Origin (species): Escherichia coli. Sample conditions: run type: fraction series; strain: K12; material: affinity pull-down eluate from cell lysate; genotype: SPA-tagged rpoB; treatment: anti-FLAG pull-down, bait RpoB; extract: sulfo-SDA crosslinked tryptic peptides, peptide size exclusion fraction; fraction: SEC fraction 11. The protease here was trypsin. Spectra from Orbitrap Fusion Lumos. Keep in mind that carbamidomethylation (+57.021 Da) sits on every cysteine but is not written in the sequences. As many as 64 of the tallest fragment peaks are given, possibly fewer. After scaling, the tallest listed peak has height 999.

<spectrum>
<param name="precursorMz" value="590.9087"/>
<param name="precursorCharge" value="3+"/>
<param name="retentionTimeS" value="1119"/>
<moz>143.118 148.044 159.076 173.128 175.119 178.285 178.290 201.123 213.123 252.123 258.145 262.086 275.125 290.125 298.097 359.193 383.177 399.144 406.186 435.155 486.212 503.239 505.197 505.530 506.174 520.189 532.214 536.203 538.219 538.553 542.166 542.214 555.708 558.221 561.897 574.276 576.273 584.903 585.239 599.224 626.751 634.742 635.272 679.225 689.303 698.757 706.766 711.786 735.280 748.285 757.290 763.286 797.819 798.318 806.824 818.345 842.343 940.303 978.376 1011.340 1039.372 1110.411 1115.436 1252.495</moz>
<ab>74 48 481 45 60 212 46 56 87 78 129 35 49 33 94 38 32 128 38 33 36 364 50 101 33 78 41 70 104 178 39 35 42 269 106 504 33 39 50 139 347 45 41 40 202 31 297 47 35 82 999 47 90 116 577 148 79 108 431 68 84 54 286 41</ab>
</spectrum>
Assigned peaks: {"159.076": "b2", "173.128": "internal VT-CO", "175.119": "y1", "201.123": "internal VT", "252.123": "y4(2+)", "258.145": "b3", "262.086": "internal TC", "275.125": "internal HH", "298.097": "internal CH", "359.193": "b4", "399.144": "internal TCH", "406.186": "y3", "435.155": "internal CHH", "486.212": "y4-NH3", "503.239": "y4", "505.197": "y12(3+)", "536.203": "internal TCHH", "538.219": "y13(3+)", "538.553": "y13(3+)+i", "542.166": "internal HCED", "558.221": "y9(2+)", "561.897": "y14(3+)", "574.276": "y5", "584.903": "precursor-H2O(3+)", "585.239": "precursor-H2O(3+)+i", "599.224": "b10(2+)", "626.751": "y10(2+)", "634.742": "b11(2+)", "689.303": "y6", "706.766": "y11(2+)", "748.285": "y12-H2O(2+)", "757.290": "y12(2+)", "763.286": "b13(2+)", "797.819": "y13-H2O(2+)", "798.318": "y13-NH3(2+)", "806.824": "y13(2+)", "818.345": "y7", "842.343": "y14(2+)", "978.376": "y8", "1115.436": "y9", "1252.495": "y10"}
Possible peptides: {"SAVTCHHCEDAPCAR": "99%"}
PTMs: only the fixed ones
Chemical formula: C68H107N25O25S3
Mass error: +0.6 ppm
Order taken from the database: none